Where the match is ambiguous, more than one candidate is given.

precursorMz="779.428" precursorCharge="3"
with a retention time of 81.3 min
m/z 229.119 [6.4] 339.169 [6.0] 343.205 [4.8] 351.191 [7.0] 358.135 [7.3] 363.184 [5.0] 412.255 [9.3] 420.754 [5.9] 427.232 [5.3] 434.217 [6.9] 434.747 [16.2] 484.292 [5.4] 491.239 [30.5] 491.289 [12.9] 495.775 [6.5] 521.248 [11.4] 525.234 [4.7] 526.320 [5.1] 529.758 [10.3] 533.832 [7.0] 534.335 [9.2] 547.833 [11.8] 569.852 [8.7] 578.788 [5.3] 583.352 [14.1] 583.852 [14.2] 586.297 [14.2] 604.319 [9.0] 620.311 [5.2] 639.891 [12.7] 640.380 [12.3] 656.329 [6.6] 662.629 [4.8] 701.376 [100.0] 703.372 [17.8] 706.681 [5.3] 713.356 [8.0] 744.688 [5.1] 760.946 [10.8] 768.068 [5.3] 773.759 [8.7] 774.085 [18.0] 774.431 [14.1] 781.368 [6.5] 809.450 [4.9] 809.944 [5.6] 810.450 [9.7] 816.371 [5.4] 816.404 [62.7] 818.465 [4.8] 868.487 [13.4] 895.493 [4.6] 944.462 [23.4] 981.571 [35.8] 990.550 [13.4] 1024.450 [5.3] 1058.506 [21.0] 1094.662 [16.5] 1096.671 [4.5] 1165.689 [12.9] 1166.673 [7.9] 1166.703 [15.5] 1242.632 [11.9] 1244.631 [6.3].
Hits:
1. DILLNK(cam)NLIAINQDPLGAMGR, weak
2. DIILNK(cam)NLIAINQDPLGAMGR, very weak
Labelled peaks for the leading candidate: 229.12 [b2] | 351.19 [y7²⁺] | 358.14 [int(NQD)] | 363.18 [y3] | 412.26 [int(NLIA)] | 427.23 [int(AINQ)] | 434.22 [y4] | 434.75 [b7²⁺] | 491.24 [y5] | 491.29 [b8²⁺] | 521.25 [y10-NH3²⁺] | 529.76 [y10²⁺] | 547.83 [b9²⁺] | 583.35 [b10²⁺] | 583.85 [b10²⁺ M+1] | 586.30 [y11²⁺] | 604.32 [y6] | 639.89 [b11²⁺] | 701.38 [y7] | 760.95 [b13²⁺] | 773.76 [precursor-NH3³⁺] | 809.45 [b14-H2O²⁺] | 809.94 [b14-NH3²⁺] | 810.45 [b14-NH3²⁺ M+1] | 816.40 [y8] | 818.47 [b14²⁺] | 868.49 [b7] | 944.46 [y9] | 981.57 [b8] | 1058.51 [y10] | 1094.66 [b9] | 1165.69 [b10] | 1166.70 [b10 M+1] | 1242.63 [y12]

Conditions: Sample origin: Adineta vaga. Conditions of this sample: material: whole animal soluble protein extract. The peptides come from proteins digested with trypsin. Spectra from timsTOF Pro.